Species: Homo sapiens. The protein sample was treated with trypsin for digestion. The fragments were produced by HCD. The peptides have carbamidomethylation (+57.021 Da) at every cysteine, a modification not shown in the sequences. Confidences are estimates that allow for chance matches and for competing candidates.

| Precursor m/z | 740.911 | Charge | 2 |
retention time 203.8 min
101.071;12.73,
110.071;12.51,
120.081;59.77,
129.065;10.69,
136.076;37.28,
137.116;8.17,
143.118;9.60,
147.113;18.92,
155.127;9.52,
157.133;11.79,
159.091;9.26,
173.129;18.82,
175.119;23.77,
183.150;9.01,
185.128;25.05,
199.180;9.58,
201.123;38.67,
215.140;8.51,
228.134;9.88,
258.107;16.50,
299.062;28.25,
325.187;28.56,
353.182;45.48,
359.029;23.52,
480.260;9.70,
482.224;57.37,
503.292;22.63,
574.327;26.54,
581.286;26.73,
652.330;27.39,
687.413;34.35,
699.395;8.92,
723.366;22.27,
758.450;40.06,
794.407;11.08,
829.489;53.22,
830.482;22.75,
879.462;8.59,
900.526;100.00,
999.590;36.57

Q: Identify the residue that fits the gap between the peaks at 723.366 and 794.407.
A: A difference of 71.041 is observed; it matches alanine (A), residue mass 71.037.

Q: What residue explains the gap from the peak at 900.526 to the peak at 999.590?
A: The step is 99.064; valine (V) has residue mass 99.068 and matches it.

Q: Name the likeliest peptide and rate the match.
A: (pyro)-QLGAEVAAALASLQR
How sure: near certain

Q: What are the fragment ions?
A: y(9) (900.526), b(5) (482.224), y(8) (829.489), b(4) (353.182), y(7) (758.450), internal-SL (201.123), y(10) (999.590), y(6) (687.413), a(4) (325.187), b(7) (652.330), y(5) (574.327), internal-AL (185.128), y(1) (175.119), y(4) (503.292), b(8) (723.366), internal-SL-28 (173.129), internal-GAE (258.107), Q immonium (101.071), internal-AL-28 (157.133), b(9) (794.407), internal-GA (129.065)

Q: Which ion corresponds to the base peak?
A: m/z 900.526, ion y(9), the last 9 residues (AAALASLQR), charge 1+.

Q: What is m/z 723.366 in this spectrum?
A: m/z 723.366 is labelled b(8), which refers to the first 8 residues (QLGAEVAA), charge 1+.

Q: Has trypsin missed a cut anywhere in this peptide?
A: No missed cleavages.

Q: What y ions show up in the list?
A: y1, y4, y5, y6, y7, y8, y9 and y10.